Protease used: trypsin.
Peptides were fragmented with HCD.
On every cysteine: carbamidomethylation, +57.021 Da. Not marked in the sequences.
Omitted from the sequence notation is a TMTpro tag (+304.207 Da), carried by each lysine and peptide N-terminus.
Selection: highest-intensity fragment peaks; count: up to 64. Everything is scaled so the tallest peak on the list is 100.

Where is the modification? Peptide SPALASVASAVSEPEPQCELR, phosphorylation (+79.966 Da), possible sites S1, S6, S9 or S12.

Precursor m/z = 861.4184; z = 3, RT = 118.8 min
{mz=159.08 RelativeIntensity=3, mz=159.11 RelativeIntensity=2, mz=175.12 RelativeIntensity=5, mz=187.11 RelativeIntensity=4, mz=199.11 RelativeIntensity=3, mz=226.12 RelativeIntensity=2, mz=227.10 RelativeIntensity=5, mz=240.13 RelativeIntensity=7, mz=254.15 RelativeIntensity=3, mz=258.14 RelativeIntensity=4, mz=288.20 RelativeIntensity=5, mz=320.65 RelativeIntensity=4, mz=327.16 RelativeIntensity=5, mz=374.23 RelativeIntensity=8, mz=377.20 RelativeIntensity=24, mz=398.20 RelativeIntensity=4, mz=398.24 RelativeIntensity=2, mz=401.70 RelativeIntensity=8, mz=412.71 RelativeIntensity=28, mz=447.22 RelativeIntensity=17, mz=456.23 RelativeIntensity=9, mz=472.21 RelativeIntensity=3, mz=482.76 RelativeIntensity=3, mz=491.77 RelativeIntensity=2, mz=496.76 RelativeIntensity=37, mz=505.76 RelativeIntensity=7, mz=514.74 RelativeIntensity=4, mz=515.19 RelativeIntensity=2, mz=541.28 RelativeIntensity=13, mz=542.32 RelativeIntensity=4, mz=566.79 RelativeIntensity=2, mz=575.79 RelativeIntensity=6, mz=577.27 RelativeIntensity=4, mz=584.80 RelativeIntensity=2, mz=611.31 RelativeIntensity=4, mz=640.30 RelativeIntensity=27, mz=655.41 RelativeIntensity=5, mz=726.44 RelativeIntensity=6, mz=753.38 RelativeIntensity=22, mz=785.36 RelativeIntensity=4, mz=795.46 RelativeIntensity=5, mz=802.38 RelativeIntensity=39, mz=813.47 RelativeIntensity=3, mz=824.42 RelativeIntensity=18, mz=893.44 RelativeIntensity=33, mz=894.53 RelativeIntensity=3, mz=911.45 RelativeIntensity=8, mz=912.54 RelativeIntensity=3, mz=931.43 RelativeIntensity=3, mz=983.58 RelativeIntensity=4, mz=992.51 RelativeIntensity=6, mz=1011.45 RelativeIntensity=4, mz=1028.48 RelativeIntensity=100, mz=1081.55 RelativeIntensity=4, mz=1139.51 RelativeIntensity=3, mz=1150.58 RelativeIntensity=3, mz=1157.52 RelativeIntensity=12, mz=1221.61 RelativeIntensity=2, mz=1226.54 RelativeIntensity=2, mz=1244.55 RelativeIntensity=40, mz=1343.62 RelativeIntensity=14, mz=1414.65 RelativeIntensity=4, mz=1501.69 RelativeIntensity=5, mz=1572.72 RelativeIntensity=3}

The modification sits at S1, so the peptide is S(ph)PALASVASAVSEPEPQCELR. The fragment evidence, b3 at 640.30, b4 at 753.38 and b5 at 824.42, agrees with S1 but not with S6. b3 at 640.30, b4 at 753.38 and b5 at 824.42 will fit S1 but will not fit S9. The modification must be on S1, not on S12, to fit b3 at 640.30, b4 at 753.38 and y10 at 1244.55.

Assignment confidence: 99%
Assigned peaks:
175.12  y1
288.20  y2
577.27  y4
802.38  y6
401.70  y6++
931.43  y7
1028.48  y8
514.74  y8++
1157.52  y9
1244.55  y10
1343.62  y11
1414.65  y12
1501.69  y13
1572.72  y14
472.21  b1
640.30  b3
753.38  b4
824.42  b5
911.45  b6
1081.55  b8
785.36  y6-NH3
1011.45  y8-NH3
1139.51  y9-H2O
1226.54  y10-H2O
542.32  b3-H3PO4
655.41  b4-H3PO4
726.44  b5-H3PO4
813.47  b6-H3PO4
893.44  b6-H2O
912.54  b7-H3PO4
992.51  b7-H2O
983.58  b8-H3PO4
1150.58  b9-H2O
1221.61  b10-H2O
159.08  internal-AS
159.11  internal-SV-CO
187.11  internal-SV
199.11  internal-EP-CO
226.12  internal-PQ
227.10  internal-EP
240.13  internal-ASV-H2O
258.14  internal-ASV
515.19  internal-EPQC